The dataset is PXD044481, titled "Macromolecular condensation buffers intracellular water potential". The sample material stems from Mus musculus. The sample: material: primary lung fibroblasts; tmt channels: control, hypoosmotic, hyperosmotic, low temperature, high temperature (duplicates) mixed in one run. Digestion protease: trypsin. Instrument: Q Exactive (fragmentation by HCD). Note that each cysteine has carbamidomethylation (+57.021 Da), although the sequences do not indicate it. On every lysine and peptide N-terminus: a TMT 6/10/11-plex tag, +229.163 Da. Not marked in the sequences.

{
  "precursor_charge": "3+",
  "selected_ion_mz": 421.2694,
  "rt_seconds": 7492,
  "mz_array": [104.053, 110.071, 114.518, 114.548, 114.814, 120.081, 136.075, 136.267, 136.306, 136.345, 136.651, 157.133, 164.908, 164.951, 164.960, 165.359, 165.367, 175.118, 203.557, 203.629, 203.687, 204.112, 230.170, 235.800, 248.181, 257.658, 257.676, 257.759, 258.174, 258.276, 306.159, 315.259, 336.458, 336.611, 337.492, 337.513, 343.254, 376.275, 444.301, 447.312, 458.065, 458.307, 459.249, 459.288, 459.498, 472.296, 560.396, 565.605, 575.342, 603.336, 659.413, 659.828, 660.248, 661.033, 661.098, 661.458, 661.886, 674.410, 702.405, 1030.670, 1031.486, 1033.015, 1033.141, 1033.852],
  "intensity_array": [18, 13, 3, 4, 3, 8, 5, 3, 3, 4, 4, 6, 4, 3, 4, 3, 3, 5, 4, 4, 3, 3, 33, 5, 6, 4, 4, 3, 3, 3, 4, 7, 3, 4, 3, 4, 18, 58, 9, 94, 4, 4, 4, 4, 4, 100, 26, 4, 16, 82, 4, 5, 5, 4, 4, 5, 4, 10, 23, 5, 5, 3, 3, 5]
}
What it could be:
* LEMVLAK (almost certain)
Modifications: only the fixed ones; Error: -1.4 ppm; Precursor neutral mass: 1260.786 Da
Annotated peaks: Imm-M at 104.053 | whole tag at 230.170 | a1 at 315.259 | b1 at 343.254 | y1 at 376.275 | a2 at 444.301 | y2 at 447.312 | b2 at 472.296 | y3 at 560.396 | a3 at 575.342 | b3 at 603.336 | a4 at 674.410 | b4 at 702.405